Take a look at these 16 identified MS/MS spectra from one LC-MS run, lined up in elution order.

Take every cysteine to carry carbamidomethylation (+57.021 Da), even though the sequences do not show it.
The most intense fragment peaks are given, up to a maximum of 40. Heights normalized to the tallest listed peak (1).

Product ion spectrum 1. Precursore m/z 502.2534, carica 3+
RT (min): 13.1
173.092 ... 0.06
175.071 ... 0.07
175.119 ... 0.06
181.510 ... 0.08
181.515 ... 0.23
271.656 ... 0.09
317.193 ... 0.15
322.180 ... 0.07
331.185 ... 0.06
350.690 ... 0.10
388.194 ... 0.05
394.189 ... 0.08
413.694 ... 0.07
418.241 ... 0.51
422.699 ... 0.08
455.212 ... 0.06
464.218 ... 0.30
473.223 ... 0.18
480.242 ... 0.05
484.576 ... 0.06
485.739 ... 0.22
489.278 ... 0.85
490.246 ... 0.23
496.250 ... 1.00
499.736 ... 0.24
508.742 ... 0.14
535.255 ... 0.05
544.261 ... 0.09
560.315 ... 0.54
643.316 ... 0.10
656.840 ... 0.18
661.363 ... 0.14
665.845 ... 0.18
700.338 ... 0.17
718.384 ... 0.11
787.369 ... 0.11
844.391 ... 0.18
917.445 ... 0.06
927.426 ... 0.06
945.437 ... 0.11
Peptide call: SSGRPSAGSGTAATAAR
Confidence: confident
Labelled peaks:
496.25  prec-H2O+++
489.28  y5
560.32  y6
418.24  y4
464.22  b11-H2O++
499.74  b12-H2O++
656.84  y15-H2O++
844.39  b10
473.22  b11++
665.85  y15++
700.34  b8
317.19  y3
508.74  b12++
661.36  y7
787.37  b9
718.38  y8
945.44  b11
350.69  y8-H2O++
643.32  b7
271.66  y6-H2O++
544.26  b13++
394.19  b9++
422.70  b10++
175.07  b2
322.18  y7-H2O++
413.69  b10-H2O++
175.12  y1
927.43  b11-H2O
331.19  y7++
173.09  int TA
917.45  a11
535.26  b13-H2O++
388.19  b4

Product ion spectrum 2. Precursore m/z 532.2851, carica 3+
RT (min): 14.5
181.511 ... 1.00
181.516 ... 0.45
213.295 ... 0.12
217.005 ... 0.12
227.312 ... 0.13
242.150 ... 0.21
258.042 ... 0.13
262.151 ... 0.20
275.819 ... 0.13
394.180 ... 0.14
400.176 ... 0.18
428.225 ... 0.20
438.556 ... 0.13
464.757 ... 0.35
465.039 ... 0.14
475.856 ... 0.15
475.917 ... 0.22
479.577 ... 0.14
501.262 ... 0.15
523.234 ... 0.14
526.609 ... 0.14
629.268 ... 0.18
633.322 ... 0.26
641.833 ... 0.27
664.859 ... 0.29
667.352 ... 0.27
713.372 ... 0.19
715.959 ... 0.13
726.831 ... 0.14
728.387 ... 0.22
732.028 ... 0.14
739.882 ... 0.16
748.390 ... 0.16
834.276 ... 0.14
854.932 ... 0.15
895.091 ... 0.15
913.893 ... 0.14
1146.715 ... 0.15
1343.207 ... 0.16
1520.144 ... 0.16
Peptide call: VAAAPAADRRPQESR
Confidence: fairly confident
Labelled peaks:
464.76  y7++
641.83  y11++
633.32  y11-NH3++
242.15  b3
262.15  y2
748.39  y14++
739.88  y14-NH3++
526.61  prec-NH3+++

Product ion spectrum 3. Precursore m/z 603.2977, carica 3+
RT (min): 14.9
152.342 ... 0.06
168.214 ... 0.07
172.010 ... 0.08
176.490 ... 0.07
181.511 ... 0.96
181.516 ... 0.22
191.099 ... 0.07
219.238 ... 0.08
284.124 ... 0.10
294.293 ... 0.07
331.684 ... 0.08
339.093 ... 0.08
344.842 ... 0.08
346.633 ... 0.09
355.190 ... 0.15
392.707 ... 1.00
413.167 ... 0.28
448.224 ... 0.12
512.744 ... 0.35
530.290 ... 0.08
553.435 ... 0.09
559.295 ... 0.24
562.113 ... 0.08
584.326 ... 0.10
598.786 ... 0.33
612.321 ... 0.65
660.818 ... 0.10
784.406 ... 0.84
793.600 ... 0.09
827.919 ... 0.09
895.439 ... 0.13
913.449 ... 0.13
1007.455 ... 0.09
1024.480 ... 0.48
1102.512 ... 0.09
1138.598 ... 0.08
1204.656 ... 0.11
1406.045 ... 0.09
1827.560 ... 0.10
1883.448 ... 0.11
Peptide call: QRQGAAPGEEPQAQQGR
Confidence: fairly confident
Labelled peaks:
392.71  y7++
784.41  y7
612.32  b6
1024.48  b10
512.74  b10++
598.79  y11++
413.17  int PGEE
559.30  y5
355.19  b7++
913.45  y8
895.44  b9
448.22  b9++
584.33  a6
660.82  b13++
284.12  int PGE
1007.46  b10-NH3

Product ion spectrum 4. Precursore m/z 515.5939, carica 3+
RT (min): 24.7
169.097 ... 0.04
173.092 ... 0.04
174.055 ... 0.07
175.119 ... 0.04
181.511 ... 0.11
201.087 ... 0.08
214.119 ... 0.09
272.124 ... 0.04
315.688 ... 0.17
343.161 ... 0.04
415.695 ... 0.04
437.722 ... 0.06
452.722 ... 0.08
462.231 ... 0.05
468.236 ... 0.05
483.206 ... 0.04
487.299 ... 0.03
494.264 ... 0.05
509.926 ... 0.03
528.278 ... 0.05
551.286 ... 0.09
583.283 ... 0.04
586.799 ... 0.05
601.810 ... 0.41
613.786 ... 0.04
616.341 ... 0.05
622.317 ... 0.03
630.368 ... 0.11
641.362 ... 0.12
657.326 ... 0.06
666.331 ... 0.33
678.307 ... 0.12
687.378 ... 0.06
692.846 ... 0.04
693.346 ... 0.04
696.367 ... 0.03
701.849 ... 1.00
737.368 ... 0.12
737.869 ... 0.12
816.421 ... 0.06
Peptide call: AAAETNLEDPTTRR
Confidence: confident
Labelled peaks:
701.85  y12++
601.81  y10++
666.33  y11++
315.69  y5++
737.87  y13++ isotope
737.37  y13++
630.37  y5
214.12  b3
551.29  y9++
201.09  int AE
657.33  y11-H2O++
437.72  y7++
468.24  y12+++
494.26  y8++
693.35  y12-H2O++ isotope
343.16  b4
175.12  y1
692.85  y12-H2O++
173.09  int AE-CO
272.12  int AAE

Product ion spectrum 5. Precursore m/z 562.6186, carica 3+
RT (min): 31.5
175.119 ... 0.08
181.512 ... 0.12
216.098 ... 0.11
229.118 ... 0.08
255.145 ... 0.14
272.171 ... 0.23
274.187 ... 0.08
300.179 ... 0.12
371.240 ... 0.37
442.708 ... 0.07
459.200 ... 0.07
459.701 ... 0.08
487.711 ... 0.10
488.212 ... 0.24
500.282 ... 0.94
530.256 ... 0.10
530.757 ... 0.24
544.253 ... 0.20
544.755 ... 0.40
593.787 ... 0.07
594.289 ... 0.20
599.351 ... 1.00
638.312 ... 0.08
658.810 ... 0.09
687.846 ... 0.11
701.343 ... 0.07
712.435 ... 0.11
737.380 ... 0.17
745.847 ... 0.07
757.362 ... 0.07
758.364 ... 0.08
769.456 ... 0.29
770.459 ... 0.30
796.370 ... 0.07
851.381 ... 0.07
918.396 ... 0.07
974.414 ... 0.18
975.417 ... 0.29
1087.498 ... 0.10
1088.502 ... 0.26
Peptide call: KHYEAAGCGLVEVPR
Confidence: confident
Labelled peaks:
599.35  y5
500.28  y4
371.24  y3
769.46  y7
272.17  y2
544.25  b10++
974.41  b9
255.15  y2-NH3
300.18  y5++
712.44  y6
487.71  b9++
1087.50  b10
459.70  b8++ isotope
175.12  y1
229.12  int VE
459.20  b8++
593.79  b11++
757.36  b7

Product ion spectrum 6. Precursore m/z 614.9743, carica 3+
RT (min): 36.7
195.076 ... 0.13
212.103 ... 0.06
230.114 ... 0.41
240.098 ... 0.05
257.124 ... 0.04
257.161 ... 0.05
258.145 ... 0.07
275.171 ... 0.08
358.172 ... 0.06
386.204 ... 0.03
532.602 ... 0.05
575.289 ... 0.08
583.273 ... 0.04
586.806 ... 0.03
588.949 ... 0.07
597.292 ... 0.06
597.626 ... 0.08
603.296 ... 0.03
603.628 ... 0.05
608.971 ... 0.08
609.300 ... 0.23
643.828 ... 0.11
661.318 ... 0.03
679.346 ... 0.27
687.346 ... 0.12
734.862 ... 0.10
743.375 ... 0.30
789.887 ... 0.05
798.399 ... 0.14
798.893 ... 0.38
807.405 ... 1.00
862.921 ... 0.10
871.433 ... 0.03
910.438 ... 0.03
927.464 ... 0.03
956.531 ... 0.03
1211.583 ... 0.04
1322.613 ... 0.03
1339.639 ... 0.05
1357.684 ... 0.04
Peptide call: TQQQANTDRLPWEQK
Confidence: confident
Labelled peaks:
807.41  y13++
230.11  b2
798.89  y13-NH3++
743.38  y12++
679.35  y11++
609.30  prec-NH3+++
798.40  y13-H2O++
687.35  y5
643.83  y10++
734.86  y12-NH3++
862.92  y14-NH3++
608.97  prec-H2O+++
275.17  y2
258.15  y2-NH3
212.10  b2-H2O
358.17  b3
257.16  y2-H2O
257.12  int QQ
1357.68  y11
386.20  y3-H2O
956.53  y7
586.81  y9++
871.43  y14++

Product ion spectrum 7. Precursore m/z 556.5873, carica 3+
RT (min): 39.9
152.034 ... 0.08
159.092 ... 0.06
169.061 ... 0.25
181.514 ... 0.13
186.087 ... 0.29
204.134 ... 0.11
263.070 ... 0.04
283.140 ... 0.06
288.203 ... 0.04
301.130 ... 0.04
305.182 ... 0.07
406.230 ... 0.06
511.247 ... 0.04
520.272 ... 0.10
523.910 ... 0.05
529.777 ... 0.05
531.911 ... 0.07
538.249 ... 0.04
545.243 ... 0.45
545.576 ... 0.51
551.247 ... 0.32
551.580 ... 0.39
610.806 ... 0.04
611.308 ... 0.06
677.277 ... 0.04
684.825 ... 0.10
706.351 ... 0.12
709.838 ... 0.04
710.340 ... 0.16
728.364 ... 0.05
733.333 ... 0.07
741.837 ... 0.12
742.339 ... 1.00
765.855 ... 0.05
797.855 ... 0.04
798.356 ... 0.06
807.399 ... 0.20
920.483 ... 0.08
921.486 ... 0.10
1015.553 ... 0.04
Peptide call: GQDM(+15.99)YHITWNTTGK
Confidence: confident
Labelled peaks:
186.09  b2
169.06  b2-NH3
807.40  y7
741.84  y12++
706.35  y6
204.13  y2
520.27  y5
920.48  y8
305.18  y3
159.09  immonium W
406.23  y4
709.84  y12-CH4SO++
610.81  y10++

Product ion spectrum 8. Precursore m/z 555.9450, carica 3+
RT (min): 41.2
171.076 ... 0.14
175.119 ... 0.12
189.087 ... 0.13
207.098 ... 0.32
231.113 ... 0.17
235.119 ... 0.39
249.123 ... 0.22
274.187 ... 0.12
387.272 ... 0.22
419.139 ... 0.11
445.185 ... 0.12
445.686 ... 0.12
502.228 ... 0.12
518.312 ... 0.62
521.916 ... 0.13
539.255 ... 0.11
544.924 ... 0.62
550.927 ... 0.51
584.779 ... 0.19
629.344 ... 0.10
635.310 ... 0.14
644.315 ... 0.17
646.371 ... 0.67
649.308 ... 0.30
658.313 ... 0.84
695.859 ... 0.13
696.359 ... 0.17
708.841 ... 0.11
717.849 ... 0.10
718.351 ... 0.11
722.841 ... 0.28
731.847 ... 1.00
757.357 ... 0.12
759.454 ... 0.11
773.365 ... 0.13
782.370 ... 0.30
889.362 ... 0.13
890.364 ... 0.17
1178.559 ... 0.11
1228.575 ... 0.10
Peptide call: EFCKNNNLQMIVR
Confidence: confident
Labelled peaks:
646.37  y5
518.31  y4
249.12  a2
387.27  y3
889.36  b7-H2O
175.12  y1
445.69  b7-H2O++ isotope
445.19  b7-H2O++
274.19  y2
419.14  b3-H2O
759.45  y6
629.34  y5-NH3

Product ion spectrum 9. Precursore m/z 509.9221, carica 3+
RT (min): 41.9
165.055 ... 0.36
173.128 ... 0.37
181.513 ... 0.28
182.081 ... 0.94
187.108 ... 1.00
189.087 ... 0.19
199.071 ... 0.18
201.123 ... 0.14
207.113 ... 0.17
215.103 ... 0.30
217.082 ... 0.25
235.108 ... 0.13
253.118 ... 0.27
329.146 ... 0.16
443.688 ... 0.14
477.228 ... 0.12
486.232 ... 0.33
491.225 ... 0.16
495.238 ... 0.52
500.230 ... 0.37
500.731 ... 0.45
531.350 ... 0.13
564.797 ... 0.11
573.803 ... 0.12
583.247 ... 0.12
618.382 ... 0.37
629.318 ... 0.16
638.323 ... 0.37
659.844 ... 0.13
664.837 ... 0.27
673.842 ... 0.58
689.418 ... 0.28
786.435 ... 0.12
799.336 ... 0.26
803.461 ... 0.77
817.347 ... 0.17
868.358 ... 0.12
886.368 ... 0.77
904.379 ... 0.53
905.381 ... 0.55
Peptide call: KPMFDKNLATEAY
Confidence: fairly confident
Labelled peaks:
182.08  y1
673.84  b12++
638.32  b11++
664.84  b12-H2O++
253.12  y2
629.32  b11-H2O++
235.11  y2-H2O
573.80  b10++
564.80  b10-H2O++

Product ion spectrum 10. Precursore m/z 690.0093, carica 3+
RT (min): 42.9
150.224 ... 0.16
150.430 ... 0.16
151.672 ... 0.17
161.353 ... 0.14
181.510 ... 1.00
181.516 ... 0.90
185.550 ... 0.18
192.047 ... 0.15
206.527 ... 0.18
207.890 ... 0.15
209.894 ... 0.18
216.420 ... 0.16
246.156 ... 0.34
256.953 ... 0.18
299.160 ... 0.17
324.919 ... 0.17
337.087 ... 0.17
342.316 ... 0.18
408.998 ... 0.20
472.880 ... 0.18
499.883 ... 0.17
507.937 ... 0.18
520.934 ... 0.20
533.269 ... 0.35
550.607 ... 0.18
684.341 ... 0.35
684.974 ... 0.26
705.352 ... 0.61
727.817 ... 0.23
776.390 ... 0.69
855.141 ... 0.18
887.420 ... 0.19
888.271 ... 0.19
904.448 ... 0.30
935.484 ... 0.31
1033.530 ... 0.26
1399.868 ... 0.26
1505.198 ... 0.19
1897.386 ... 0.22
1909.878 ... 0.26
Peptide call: VADKTTFAAQMQATATADAR
Confidence: fairly confident
Labelled peaks:
776.39  y8
705.35  y7
533.27  y5
246.16  y2
904.45  y9
1033.53  b10
887.42  y9-NH3

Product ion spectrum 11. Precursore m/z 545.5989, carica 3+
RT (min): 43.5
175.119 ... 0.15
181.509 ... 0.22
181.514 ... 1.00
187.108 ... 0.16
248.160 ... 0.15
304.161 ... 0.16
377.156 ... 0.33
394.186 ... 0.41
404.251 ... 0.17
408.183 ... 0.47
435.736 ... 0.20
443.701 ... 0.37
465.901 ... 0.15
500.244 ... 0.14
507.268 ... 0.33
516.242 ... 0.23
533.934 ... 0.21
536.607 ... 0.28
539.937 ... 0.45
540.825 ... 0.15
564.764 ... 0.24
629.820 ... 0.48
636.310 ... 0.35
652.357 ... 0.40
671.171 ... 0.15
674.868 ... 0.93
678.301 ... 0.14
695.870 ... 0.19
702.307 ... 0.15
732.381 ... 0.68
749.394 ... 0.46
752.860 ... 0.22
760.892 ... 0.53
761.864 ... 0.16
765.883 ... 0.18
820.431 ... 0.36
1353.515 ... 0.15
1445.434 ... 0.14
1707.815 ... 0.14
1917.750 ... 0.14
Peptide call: (-17.03)-QQHPFGHALEFGQR
Confidence: confident
Labelled peaks:
629.82  y11++
408.18  b7++
749.39  y6
443.70  b8++
820.43  y7
636.31  y5
377.16  b3
507.27  y4
564.76  b10++
175.12  y1
465.90  y12+++
500.24  b9++
678.30  b6

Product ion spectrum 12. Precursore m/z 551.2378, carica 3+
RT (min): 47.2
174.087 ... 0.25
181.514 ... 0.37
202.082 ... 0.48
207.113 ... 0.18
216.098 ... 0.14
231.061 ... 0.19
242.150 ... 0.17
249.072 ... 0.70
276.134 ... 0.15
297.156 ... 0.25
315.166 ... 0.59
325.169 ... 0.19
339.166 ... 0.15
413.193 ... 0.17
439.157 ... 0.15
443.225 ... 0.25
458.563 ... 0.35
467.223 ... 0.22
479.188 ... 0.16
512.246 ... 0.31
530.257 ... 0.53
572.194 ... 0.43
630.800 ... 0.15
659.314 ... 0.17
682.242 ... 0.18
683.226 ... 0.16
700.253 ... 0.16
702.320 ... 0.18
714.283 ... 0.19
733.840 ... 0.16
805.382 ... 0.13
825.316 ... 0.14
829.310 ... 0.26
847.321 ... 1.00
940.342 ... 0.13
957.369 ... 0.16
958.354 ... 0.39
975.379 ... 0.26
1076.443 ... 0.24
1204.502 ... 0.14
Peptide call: NSLQSFQFQHGEDD
Confidence: confident
Labelled peaks:
847.32  y7
249.07  y2
315.17  b3
530.26  b5
202.08  b2
572.19  y5
958.35  y8-NH3
512.25  b5-H2O
829.31  y7-H2O
975.38  y8
174.09  a2
443.23  b4
297.16  b3-H2O
231.06  y2-H2O
682.24  y6-H2O
702.32  b12++
242.15  int LQ
659.31  b6-H2O
413.19  int FQH
683.23  y6-NH3
957.37  y8-H2O
700.25  y6
479.19  y8-H2O++
276.13  int FQ
439.16  int HGED
216.10  int QS
805.38  b7

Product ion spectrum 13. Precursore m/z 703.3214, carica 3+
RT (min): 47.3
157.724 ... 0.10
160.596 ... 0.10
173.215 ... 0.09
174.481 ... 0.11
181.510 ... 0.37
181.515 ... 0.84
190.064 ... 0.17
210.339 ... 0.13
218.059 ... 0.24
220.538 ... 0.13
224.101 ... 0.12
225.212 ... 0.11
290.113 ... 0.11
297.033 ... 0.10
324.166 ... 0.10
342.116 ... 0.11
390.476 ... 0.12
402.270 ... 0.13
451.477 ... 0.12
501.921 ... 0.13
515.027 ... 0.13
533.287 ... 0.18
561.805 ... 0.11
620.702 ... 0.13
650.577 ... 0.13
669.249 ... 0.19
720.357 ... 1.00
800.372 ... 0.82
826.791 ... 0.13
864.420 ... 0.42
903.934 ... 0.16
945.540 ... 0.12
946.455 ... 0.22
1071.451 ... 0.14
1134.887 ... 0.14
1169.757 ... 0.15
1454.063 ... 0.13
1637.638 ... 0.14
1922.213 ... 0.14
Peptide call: GCYKCPYDFFADRPGVR
Confidence: fairly confident
Labelled peaks:
720.36  y12++
800.37  y13++
864.42  y14++
218.06  b2
669.25  b5
190.06  a2

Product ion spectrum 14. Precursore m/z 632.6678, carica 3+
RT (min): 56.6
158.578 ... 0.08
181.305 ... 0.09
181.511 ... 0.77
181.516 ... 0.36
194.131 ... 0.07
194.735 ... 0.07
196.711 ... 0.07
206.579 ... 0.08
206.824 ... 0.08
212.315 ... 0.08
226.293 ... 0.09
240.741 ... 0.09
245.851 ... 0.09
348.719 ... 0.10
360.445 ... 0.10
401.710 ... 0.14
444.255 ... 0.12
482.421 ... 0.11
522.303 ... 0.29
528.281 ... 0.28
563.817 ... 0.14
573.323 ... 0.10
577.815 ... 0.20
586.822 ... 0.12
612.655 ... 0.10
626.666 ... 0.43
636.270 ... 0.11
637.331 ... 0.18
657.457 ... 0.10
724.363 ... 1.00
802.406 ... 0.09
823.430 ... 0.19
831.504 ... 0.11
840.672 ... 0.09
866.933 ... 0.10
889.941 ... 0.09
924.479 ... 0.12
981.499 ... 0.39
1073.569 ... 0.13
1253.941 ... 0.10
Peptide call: KGEKLDMLGTVSDFSLR
Confidence: fairly confident
Labelled peaks:
724.36  y6
626.67  prec-H2O+++
981.50  y9
522.30  y4
528.28  b10-H2O++
577.82  b11-H2O++
823.43  y7
637.33  y5
401.71  b7++
1073.57  b10
924.48  y8
586.82  b11++
802.41  b7

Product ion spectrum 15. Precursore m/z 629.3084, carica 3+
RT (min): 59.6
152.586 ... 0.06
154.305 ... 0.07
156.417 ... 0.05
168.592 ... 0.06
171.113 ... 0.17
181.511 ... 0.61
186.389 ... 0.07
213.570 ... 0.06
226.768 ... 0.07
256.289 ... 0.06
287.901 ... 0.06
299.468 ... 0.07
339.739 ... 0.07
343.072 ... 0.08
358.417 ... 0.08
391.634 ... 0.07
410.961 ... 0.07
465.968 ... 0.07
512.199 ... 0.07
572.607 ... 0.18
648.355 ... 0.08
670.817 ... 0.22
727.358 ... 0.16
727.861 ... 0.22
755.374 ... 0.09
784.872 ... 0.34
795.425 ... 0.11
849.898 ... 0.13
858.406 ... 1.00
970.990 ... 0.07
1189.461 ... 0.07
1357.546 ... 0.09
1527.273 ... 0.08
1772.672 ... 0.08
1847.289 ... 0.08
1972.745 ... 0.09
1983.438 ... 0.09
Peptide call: AVFDLCRDNFSSDLVK
Confidence: fairly confident
Labelled peaks:
858.41  y14++
784.87  y13++
727.86  y12++ isotope
670.82  y11++
572.61  y14+++
171.11  b2
727.36  y12++
849.90  y14-NH3++
795.43  y7
648.36  y6

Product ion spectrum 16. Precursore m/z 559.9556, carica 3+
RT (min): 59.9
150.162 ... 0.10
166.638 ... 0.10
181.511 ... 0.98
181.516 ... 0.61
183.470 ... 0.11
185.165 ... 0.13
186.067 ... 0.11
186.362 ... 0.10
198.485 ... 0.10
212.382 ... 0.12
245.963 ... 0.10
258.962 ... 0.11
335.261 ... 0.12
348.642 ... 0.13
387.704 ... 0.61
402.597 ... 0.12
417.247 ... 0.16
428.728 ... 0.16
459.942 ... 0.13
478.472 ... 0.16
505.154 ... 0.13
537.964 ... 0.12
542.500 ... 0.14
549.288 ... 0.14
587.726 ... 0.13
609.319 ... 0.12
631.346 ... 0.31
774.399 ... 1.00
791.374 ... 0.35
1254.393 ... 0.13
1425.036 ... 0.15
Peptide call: LPGYTVCLPQSLSDK
Confidence: fairly confident
Labelled peaks:
774.40  y7
387.70  y7++
791.37  b7
631.35  b6
549.29  y5

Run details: The sample was obtained from Chlamydomonas reinhardtii. The sample: strain: CC-4422 (dhc1b-3, mt+); genotype: dhc1b-3 temperature-sensitive dynein-2 heavy chain mutant; material: cilia; treatment: 34 °C for 10 hours, in situ DSSO cross-linking; medium: Tris-acetate-phosphate (TAP); extract: DSSO cross-linked peptides, size exclusion chromatography fraction; fraction: SEC B12. Enzyme: trypsin. Spectra were acquired on Orbitrap Eclipse.